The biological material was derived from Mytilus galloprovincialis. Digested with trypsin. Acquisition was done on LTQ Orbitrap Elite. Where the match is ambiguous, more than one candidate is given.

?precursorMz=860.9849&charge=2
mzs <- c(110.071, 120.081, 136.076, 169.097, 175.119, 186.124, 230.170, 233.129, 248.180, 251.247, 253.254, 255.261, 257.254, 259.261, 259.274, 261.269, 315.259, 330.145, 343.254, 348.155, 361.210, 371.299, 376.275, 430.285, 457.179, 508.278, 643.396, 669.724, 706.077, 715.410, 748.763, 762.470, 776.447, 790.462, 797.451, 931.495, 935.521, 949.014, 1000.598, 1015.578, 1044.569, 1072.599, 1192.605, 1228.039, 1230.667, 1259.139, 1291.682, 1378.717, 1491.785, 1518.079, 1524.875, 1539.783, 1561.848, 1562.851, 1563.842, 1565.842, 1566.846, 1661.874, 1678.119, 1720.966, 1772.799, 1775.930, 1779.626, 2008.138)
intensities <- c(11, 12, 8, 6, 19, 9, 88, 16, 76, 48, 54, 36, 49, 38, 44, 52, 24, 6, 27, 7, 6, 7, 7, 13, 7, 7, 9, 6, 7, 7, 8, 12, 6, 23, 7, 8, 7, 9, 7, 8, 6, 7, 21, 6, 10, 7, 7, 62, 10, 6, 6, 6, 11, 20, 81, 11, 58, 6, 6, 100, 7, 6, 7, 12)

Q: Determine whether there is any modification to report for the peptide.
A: Yes, specifically a TMT 6/10/11-plex tag on the N-terminus.

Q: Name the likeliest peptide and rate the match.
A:
1. (tmt)-ISVGGFPLQSLSMR: 99%

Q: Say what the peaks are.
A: y1 (175.119), y8 (931.495), y11 (1192.605), y12 (1291.682), y13 (1378.717), b1 (343.254), b2 (430.285), b5 (643.396), b6 (790.462), b8 (1000.598), a1 (315.259), a6 (762.470), precursor (1720.966), F immonium (120.081), cleaved tag (230.170)

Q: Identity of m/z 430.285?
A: That peak, m/z 430.285, is b2: the first 2 residues (IS), charge 1+.

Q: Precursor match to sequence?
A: Since the calculated m/z is 860.9845, the error works out to +0.5 ppm.

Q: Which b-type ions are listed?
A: b1, b2, b5, b6 and b8.

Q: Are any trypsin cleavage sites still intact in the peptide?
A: None.